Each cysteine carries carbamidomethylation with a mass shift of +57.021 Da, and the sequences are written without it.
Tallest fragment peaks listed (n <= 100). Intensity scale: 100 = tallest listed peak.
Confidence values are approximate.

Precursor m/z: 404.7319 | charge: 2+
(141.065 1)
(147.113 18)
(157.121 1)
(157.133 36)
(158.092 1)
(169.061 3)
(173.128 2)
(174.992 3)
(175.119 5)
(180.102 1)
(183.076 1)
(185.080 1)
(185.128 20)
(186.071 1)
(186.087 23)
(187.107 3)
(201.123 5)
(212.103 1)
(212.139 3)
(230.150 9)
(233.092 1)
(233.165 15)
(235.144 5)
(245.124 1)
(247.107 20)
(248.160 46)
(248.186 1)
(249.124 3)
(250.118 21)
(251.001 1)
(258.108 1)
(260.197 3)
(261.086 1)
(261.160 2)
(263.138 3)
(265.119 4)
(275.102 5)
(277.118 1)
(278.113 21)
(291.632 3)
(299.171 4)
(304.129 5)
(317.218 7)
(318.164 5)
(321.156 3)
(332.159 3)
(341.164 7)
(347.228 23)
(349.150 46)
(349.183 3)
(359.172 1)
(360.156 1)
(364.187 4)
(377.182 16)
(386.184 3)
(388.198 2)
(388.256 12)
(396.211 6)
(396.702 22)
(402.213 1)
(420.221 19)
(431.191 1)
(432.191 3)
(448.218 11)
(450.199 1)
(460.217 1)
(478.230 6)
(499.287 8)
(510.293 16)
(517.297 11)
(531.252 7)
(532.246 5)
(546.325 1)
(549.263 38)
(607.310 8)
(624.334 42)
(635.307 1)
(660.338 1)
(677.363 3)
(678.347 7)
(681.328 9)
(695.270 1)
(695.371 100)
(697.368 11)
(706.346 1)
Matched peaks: y1 +K (147.113) | y2 +T (248.160) | y3 +V (347.228) | y4 +Y (510.293) | y5 +N (624.334) | y6 +A (695.371) | b2 +IA (185.128) | b3 +N (299.171) | y2-H2O (230.150) | y5-NH3 (607.310) | y6-H2O (677.363) | y6-NH3 (678.347) | a2 (157.133) | int AN-CO (158.092) | int VT-CO (173.128) | int AN (186.087) | int VT (201.123) | int YV-CO (235.144) | int NY-CO (250.118) | int YV (263.138) | int NY (278.113) | int ANY (349.150) | int YVT (364.187) | int NYV (377.182) | int ANYV (448.218) | int NYVT (478.230)
Assignment: IANYVTK
Assignment confidence: 99%
Explained intensity: 63%; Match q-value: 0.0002; Protein match: UVB-resistance protein (B9G79_06835, A0A1Z3N779); Residues: 236-242; Order taken from the database: none

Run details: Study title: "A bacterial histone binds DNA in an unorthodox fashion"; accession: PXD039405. Conditions of this sample: organism: Bdellovibrio bacteriovorus; material: cells; extract: whole cell extract; method: Q Exactive, HCD, 120 min gradient. enzyme=trypsin. Note that fragmentation was by HCD.